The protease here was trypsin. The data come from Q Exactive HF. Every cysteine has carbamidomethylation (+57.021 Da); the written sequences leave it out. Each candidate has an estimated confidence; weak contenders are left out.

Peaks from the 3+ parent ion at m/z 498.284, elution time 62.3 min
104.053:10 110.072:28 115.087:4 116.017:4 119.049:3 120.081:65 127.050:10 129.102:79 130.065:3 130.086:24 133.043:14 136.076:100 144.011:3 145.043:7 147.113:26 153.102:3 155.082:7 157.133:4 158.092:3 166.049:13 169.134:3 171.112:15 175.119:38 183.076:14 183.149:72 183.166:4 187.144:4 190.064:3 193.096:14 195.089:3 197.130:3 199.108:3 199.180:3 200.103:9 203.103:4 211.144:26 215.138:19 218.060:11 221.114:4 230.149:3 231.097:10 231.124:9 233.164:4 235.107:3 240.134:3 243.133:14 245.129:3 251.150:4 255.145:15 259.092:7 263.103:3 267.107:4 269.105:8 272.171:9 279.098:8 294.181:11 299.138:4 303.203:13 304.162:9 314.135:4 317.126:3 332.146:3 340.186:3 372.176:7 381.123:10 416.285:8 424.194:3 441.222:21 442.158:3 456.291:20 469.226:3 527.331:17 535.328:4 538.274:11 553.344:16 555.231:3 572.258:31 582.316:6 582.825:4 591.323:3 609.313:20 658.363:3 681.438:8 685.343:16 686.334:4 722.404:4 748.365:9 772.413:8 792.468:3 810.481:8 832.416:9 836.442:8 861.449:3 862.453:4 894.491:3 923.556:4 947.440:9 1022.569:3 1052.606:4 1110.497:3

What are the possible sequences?
TPIEELEKHLGVK [very strong, 99%]

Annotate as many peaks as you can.
110.07 imm H | 129.10 y(1)-H2O | 130.09 y(1)-NH3 | 147.11 y(1) | 171.11 a(2) | 199.11 b(2) | 294.18 b(3)-H2O | 303.20 y(3) | 416.29 y(4) | 553.34 y(5) | 582.32 y(10)-H2O(2+) | 582.83 y(10)-NH3(2+) | 591.32 y(10)(2+) | 681.44 y(6) | 792.47 y(7)-H2O | 810.48 y(7) | 923.56 y(8) | 1052.61 y(9)
Probable second peptide in the scan: CGYYDFLMHER, charge 3, m/z 497.54; its peaks: 175.12 y(1) | 218.06 b(2) | 304.16 y(2) | 381.12 b(3) | 441.22 y(3) | 572.26 y(4) | 685.34 y(5) | 832.42 y(6) | 947.44 y(7) | 1110.50 y(8)